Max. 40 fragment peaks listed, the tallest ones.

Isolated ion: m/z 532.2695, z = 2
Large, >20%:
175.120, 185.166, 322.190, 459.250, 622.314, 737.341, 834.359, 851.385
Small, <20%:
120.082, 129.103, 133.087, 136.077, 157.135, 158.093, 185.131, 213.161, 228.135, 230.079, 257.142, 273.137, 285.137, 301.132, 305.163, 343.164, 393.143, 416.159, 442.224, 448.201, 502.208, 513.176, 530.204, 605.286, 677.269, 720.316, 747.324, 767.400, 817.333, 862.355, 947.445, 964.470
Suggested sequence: VINDYHFR - 0.99
Chemical formula: C49H70N14O13
Monoisotopic mass: 1062.5247 Da
Precursor mass error: -0.2 ppm
Explained intensity: 87%
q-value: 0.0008
Order taken from the database: none
Peak identities: y1 at 175.12, y2 at 322.19, y3 at 459.25, y4 at 622.31, y5 at 737.34, y6 at 851.39, y7 at 964.47, b2 at 213.16, y1-NH3 at 158.09, y2-NH3 at 305.16, y3-NH3 at 442.22, y5-NH3 at 720.32, y6-NH3 at 834.36, y7-NH3 at 947.45, a2 at 185.17, IN internal at 228.14, ND internal at 230.08, HF-CO internal at 257.14, YH-CO internal at 273.14, HF internal at 285.14, YH internal at 301.13, IND internal at 343.16, NDY internal at 393.14, DYH internal at 416.16, YHF internal at 448.20, NDYH internal at 530.20, Imm-F at 120.08, Imm-Y at 136.08

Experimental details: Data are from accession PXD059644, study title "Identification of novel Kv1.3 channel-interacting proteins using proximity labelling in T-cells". Organism(s): Homo sapiens. Conditions of this sample: strain: Jurkat clone E6-1; material: cells; medium: RPMI-1640 with 10% FBS. The proteins underwent trypsin digestion. Note that the instrument was Q Exactive. These are deconvoluted peaks, so an ion of higher charge, the precursor included, can appear at its 1+ m/z.